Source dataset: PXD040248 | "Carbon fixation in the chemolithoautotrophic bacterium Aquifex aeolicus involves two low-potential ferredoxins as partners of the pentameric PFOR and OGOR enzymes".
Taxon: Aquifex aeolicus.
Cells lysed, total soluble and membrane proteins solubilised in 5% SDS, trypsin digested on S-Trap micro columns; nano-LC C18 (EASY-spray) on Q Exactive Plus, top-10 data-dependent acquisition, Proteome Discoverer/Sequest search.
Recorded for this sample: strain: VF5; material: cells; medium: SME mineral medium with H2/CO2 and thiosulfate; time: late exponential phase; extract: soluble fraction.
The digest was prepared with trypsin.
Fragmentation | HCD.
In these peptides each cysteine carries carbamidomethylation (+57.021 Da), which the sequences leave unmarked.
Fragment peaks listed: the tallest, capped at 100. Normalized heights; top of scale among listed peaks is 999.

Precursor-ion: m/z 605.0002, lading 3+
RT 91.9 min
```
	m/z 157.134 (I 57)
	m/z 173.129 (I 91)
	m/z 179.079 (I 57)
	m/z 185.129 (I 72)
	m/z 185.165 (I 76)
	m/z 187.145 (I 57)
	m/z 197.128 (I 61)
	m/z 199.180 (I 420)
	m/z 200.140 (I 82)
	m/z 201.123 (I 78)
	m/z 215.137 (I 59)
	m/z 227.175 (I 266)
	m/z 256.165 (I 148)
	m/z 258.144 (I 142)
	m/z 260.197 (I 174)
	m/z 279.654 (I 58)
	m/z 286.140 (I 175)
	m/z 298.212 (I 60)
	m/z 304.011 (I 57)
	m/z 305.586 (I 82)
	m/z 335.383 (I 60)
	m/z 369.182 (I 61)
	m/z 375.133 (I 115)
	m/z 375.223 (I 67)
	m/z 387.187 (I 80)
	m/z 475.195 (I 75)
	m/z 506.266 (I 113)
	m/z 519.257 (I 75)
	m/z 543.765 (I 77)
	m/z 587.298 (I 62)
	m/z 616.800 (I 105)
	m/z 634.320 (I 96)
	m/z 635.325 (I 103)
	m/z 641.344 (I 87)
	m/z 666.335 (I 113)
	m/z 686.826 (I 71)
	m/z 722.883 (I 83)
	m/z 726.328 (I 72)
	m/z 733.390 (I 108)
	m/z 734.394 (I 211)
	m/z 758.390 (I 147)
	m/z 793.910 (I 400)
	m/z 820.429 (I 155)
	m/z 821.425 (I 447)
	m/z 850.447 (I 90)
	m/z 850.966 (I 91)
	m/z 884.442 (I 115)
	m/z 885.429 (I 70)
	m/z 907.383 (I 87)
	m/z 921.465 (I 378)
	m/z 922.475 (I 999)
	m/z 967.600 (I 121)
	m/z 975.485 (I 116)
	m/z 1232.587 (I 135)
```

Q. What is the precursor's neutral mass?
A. Neutral mass: 1811.979 Da; formula: (m/z − 1.00728) × 3.

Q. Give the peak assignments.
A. 199.180 = a2, 227.175 = b2, 256.165 = internal LAA, 260.197 = y2, 298.212 = b3, 543.765 = y9-NH3++, 616.800 = y10++, 666.335 = y11++, 722.883 = y12++, 758.390 = y13++, 793.910 = y14++, 850.447 = y15++, 975.485 = y8, 1232.587 = y10

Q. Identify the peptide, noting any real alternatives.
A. ILAALVEQYHDDKGIK [0.99]
Another precursor seems to contribute: DGITSVQMDIK [z=2] - 286.140 = b3, 375.223 = y3, 387.187 = b4, 506.266 = y4, 634.320 = y5, 733.390 = y6, 921.465 = y8